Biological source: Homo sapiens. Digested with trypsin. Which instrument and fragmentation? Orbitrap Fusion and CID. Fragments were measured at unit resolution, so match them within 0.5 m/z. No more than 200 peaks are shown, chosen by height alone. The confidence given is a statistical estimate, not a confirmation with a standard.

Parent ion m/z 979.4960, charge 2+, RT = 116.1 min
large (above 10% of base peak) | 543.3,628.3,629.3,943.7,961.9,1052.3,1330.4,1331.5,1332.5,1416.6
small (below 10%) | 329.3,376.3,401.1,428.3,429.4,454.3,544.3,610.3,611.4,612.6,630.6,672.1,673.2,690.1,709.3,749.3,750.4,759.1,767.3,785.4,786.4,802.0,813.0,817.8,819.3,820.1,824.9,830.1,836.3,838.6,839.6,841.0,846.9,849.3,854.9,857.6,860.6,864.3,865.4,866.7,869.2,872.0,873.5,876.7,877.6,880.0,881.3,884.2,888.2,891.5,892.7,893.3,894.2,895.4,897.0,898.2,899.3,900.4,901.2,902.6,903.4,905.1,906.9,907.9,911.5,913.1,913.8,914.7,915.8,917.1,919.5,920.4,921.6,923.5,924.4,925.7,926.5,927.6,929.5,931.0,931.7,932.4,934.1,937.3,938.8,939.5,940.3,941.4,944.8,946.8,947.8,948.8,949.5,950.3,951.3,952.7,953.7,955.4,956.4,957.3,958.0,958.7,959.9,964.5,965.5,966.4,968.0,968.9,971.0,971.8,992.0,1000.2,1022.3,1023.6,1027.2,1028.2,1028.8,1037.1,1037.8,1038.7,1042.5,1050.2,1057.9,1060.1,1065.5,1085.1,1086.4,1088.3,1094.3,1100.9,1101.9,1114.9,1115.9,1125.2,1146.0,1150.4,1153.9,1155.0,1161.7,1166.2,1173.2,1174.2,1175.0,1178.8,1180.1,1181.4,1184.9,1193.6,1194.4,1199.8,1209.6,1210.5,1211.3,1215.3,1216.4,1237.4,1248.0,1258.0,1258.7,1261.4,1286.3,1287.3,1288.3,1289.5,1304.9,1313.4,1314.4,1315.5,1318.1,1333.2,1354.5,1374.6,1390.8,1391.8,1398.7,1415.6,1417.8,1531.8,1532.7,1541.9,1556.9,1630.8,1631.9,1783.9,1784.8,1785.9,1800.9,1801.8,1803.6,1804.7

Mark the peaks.
628.3 y(5); 1415.6 y(12); 428.3 b(2) +[+229.1629]-VV; 543.3 b(3) +D; 785.4 b(5) +EI; 899.3 b(6) +N; 1330.4 b(10); 1783.9 b(14); 767.3 b(5)-H2O; 881.3 b(6)-H2O; 544.3 b(3) M+1; 900.4 b(6) M+1

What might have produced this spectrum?
[+229.1629]-VVDEINQGMDPINER
P(correct): 0.99

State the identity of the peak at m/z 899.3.
Peak m/z 899.3 -> b(6): the first 6 residues (VVDEIN), charge 1+.